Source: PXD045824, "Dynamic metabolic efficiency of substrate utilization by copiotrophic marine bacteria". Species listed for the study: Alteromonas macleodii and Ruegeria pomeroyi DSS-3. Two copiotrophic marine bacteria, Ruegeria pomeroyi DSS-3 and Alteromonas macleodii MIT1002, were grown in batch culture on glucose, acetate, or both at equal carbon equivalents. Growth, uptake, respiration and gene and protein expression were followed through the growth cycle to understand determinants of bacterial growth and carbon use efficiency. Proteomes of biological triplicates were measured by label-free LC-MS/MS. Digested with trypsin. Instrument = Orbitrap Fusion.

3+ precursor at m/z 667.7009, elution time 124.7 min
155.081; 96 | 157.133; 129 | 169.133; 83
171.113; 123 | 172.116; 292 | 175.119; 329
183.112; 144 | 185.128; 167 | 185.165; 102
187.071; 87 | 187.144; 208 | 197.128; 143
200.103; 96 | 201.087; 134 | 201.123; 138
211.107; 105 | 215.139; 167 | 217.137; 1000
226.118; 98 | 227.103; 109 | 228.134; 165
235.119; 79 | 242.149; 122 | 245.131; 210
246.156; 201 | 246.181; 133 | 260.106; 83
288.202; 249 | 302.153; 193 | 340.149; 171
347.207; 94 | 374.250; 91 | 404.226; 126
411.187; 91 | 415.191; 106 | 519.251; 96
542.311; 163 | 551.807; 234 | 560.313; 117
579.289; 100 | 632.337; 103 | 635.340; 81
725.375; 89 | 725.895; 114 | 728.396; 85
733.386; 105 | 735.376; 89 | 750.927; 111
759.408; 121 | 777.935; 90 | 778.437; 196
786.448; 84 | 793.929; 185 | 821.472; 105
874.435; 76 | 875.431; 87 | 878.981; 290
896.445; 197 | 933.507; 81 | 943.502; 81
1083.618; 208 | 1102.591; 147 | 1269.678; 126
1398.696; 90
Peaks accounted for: 217.137 a2 | 228.134 GLG internal | 245.131 b2 | 246.181 y2 | 302.153 b3 | 542.311 y10++ | 635.340 y12++ | 793.929 y15++ | 878.981 y17++ | 1083.618 y10 | 1269.678 y12
ID: MIGLGFLADGPDRIGEIVK [90%]
Mods: none; Chemical formula: C90H149N23O26S; Cleavages seen: 6 of 18; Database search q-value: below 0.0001; Organism: Ruegeria pomeroyi; Neutral mass: 2000.081 Da